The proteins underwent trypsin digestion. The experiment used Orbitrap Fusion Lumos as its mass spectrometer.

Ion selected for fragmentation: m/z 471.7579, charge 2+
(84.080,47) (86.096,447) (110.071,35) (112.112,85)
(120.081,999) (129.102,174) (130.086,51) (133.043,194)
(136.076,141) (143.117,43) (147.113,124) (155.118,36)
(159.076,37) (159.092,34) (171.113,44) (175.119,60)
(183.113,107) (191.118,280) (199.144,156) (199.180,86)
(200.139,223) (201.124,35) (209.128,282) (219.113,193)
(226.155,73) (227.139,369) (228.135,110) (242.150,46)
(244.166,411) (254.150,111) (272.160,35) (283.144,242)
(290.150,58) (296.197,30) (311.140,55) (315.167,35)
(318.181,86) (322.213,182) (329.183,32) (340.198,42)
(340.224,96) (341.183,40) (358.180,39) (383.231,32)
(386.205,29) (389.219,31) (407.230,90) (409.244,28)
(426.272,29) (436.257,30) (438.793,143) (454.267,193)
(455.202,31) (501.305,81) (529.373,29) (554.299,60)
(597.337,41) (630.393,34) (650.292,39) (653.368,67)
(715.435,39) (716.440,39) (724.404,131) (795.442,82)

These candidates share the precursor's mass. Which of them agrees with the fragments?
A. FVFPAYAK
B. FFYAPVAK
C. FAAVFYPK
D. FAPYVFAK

C, i.e. FAAVFYPK. The b and y ions that match come to 2 for A, 2 for B, 10 for C and 4 for D.

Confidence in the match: 0.99
Peaks accounted for:
ion	m/z
immonium F	120.081
y2	244.166
y2-NH3	227.139
a2	191.118
internal FY-CO	283.144
b2	219.113
y1-H2O	129.102
immonium Y	136.076
y6	724.404
y1	147.113
y3	407.230
internal AVF	318.181
y7	795.442
y2-H2O	226.155
y5	653.368
y4	554.299
b3	290.150
internal FY	311.140
y1-NH3	130.086
immonium K-NH3	84.080
internal AAV	242.150
internal AV	171.113
internal AV-CO	143.117
b4	389.219